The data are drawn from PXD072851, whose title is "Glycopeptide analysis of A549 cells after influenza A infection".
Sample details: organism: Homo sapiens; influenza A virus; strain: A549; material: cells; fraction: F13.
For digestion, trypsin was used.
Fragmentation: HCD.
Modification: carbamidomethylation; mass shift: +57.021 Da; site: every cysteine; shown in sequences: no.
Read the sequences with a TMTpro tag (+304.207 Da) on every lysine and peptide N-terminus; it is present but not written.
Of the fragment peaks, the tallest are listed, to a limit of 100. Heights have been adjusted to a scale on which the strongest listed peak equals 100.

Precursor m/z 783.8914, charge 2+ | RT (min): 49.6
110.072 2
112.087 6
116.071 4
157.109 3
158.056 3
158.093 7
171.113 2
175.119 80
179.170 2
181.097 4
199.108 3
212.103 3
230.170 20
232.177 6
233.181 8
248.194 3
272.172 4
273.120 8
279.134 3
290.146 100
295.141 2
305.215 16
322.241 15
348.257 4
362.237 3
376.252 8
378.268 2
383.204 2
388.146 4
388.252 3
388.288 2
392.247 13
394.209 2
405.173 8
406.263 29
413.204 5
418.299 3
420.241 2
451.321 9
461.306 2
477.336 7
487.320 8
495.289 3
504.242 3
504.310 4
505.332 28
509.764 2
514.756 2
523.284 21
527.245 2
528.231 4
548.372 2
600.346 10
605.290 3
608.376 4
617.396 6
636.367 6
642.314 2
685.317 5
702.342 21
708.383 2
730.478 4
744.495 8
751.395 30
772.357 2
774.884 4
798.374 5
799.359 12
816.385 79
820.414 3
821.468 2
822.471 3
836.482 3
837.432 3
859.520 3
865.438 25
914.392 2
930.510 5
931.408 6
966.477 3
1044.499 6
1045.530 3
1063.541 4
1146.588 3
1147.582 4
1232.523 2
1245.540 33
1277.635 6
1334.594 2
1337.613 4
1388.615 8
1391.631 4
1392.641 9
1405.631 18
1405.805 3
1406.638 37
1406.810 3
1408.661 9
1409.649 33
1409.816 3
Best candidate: W(diox)IDNPTVDDR (very likely, 90%)
Molecular formula: C61[13C]7H104N16[15N]2O24; Calculated monoisotopic mass: 1565.7646 Da; Precursor mass error: +2.3 ppm; Intensity explained: 53%; Cleavages seen: 9 of 9; Taxon: Homo sapiens
Annotation: 112.087 imm. R-NH3 | 157.109 y_1-H2O | 158.093 y_1-NH3 | 171.113 PT-CO internal | 175.119 y_1 | 181.097 PT-H2O internal | 199.108 PT internal | 212.103 NP internal | 273.120 y_2-NH3 | 290.146 y_2 | 305.215 whole tag | 388.146 y_3-NH3 | 405.173 y_3 | 413.204 PTVD internal | 495.289 a_1 | 504.242 y_4 | 523.284 b_1 | 528.231 PTVDD internal | 605.290 y_5 | 608.376 a_2 | 636.367 b_2 | 685.317 y_6-NH3 | 702.342 y_6 | 751.395 b_3 | 774.884 precursor-H2O++ | 798.374 y_7-H2O | 799.359 y_7-NH3 | 816.385 y_7 | 865.438 b_4 | 914.392 y_8-NH3 | 931.408 y_8 | 1044.499 y_9 | 1045.530 b_6-H2O | 1063.541 b_6 | 1277.635 b_8